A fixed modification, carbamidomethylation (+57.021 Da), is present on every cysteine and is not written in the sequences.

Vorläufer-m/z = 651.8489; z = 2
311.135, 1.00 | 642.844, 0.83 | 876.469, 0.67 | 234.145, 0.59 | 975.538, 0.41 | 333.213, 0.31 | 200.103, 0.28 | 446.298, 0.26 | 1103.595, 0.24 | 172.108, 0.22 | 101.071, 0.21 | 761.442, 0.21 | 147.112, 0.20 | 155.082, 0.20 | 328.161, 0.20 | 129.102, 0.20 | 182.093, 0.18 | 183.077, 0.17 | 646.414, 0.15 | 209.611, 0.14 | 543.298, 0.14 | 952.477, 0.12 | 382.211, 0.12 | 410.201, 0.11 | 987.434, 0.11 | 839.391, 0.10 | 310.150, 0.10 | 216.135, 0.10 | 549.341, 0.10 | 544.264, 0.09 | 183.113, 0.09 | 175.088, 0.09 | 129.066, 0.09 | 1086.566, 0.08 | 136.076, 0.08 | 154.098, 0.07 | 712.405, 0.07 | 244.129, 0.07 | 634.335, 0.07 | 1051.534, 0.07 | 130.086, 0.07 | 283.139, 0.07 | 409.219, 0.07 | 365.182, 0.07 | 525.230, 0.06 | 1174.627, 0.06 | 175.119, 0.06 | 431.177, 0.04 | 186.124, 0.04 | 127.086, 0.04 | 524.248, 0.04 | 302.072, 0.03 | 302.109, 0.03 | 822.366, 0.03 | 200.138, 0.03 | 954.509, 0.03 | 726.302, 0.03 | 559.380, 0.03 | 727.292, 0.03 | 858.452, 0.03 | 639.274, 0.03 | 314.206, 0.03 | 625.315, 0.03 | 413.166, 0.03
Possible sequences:
1) QAQVDDSILVSK [99%]
Modified residues: none; Chemical formula: C55H95N15O21; Calculated mass: 1301.6827 Da; Protein match: Hemolysin (BSQ49_00920, A0A3Q8CS11); Position in protein: 280-291; Species: Liquorilactobacillus hordei; Residues the ladder does not order: none
Annotated peaks:
- 101.071: a1
- 129.102: y1-18
- 130.086: y1-17
- 147.112: y1
- 172.108: a2
- 182.093: b2-18
- 183.077: b2-17
- 200.103: b2
- 216.135: y2-18
- 234.145: y2
- 310.150: b3-18
- 311.135: b3-17
- 314.206: int(SIL)
- 328.161: b3
- 333.213: y3
- 409.219: b4-18
- 410.201: b4-17
- 431.177: int(DDSI)
- 446.298: y4
- 524.248: b5-18
- 525.230: b5-17
- 543.298: y10-18^2
- 559.380: y5
- 639.274: b6-18
- 642.844: p-18^2
- 646.414: y6
- 726.302: b7-18
- 727.292: b7-17
- 761.442: y7
- 839.391: b8-18
- 858.452: y8-18
- 876.469: y8
- 952.477: b9-18
- 975.538: y9
- 1051.534: b10-18
- 1086.566: y10-17
- 1103.595: y10
- 1174.627: y11

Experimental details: Proteolysis: trypsin. Instrument used: Q Exactive HF. Fragmentation used: HCD.